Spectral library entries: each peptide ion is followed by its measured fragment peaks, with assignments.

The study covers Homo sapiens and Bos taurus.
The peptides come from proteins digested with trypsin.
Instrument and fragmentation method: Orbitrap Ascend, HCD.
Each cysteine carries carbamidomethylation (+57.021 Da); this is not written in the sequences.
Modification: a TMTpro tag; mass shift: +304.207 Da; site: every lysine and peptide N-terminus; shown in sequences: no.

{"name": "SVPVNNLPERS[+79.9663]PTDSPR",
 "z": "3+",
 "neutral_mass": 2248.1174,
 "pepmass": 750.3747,
 "ions": [[169.132, 3], [174.151, 2], [175.117, 12, "y1"], [229.091, 2, "int NN"], [230.168, 9], [255.143, 7, "y2-NH3"], [272.170, 7, "y2"], [305.212, 4, "tag ion"], [311.169, 3, "int PVN"], [329.191, 2], [359.201, 38, "y3"], [388.285, 3], [392.242, 7, "b1"], [425.211, 3, "int PVNN"], [451.315, 4], [474.227, 2, "y4"], [491.311, 14, "b2"], [498.214, 2, "y8 2+"], [548.369, 2], [654.316, 2, "y6-H2O"], [672.326, 22, "y6"], [687.434, 6, "b4"], [701.389, 6], [703.368, 3], [705.898, 3, "b10 2+"], [711.385, 2], [711.708, 10], [717.386, 9], [717.715, 100, "prec-H3PO4 3+"], [723.719, 27], [740.410, 16, "b11-H3PO4 2+"], [741.353, 3, "y7-H3PO4"], [744.374, 8, "prec-H2O 3+"], [744.703, 14, "prec-NH3 3+"], [789.394, 3, "b11 2+"], [801.467, 4, "b5"], [830.915, 6, "y15-H3PO4 2+"], [896.972, 13, "b14-H3PO4 2+"], [905.976, 5], [915.519, 5, "b6"], [931.481, 2], [940.485, 3, "b15-H3PO4 2+"], [945.962, 7, "b14 2+"], [961.492, 3], [980.982, 3], [989.006, 3, "b16-H3PO4 2+"], [989.502, 10], [998.012, 21], [998.510, 46], [1007.015, 4], [1007.515, 13], [1012.511, 4], [1028.598, 3, "b7"], [1038.489, 4], [1046.997, 4], [1047.495, 7], [1106.515, 6], [1123.536, 3, "y10-H3PO4"], [1221.517, 2, "y10"], [1323.691, 2], [1324.696, 3], [1637.820, 6], [1655.833, 2], [1735.788, 2]]}
Estimated probability: 0.99

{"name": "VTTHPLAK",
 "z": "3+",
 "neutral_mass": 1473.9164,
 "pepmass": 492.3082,
 "ions": [[183.148, 42], [211.142, 18], [230.171, 27], [236.152, 35], [250.148, 11], [300.675, 9], [305.212, 24, "tag ion"], [323.224, 78], [358.210, 18], [362.229, 46], [363.219, 18], [364.249, 13], [366.745, 58, "y4 2+"], [367.240, 29], [369.518, 10], [372.222, 27, "b4 2+"], [387.888, 12], [451.313, 65, "y1"], [463.286, 12], [477.286, 16, "b6 2+"], [483.583, 17], [487.304, 13], [488.935, 14], [489.105, 18], [500.287, 18], [508.336, 55], [522.348, 100, "y2"], [554.553, 14], [555.509, 15], [559.299, 14], [559.508, 12], [562.348, 14], [577.357, 19], [588.358, 34, "b3-H2O"], [595.368, 24], [606.367, 65, "b3"], [613.333, 17], [635.433, 41, "y3"], [659.892, 17], [660.405, 73], [660.889, 34], [700.398, 13], [715.427, 23, "a4"], [725.392, 14], [732.481, 61, "y4"], [733.494, 19], [743.426, 61, "b4"], [827.426, 20], [828.443, 20]]}
Estimated probability: 0.99